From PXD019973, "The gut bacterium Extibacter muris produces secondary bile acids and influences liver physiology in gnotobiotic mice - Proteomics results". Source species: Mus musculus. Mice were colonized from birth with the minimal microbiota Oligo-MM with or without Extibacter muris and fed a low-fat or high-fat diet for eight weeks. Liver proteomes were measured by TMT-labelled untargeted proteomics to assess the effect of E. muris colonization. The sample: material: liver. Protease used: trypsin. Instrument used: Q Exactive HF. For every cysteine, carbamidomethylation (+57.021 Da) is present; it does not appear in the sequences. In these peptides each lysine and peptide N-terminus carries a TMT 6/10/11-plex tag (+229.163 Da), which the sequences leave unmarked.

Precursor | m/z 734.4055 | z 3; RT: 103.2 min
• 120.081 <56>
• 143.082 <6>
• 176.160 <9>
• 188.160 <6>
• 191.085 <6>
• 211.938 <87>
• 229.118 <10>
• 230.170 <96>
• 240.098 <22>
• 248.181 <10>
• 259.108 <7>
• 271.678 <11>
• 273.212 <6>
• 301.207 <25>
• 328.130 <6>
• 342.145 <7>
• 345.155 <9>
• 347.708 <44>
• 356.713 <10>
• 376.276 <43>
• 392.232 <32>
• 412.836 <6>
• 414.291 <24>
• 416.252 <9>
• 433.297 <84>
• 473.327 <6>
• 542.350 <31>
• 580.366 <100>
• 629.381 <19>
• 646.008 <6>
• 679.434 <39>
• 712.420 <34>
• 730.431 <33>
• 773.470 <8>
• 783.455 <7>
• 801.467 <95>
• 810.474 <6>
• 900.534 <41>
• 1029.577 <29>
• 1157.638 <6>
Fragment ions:
376.276  y1 +K
433.297  y2 +G
580.366  y3 +F
679.434  y4 +V
810.474  y5 +M
301.207  b1 +A
414.291  b2 +L
542.350  b3 +Q
629.381  b4 +S
730.431  b5 +T
801.467  b6 +A
900.534  b7 +V
1029.577  b8 +E
1157.638  b9 +Q
712.420  b5-H2O
783.455  b6-H2O
273.212  a1
773.470  a6
229.118  internal VE
120.081  imm(F)
230.170  cleaved tag
Shortlist:
1. ALQSTAVEQFSMVFGK [99%]
Theoretical neutral mass: 2200.1968 Da
Matched intensity: 73%
Backbone bonds with an ion: 14 of 15
Organism: Mus musculus
Stretches of unproven order: F10-S11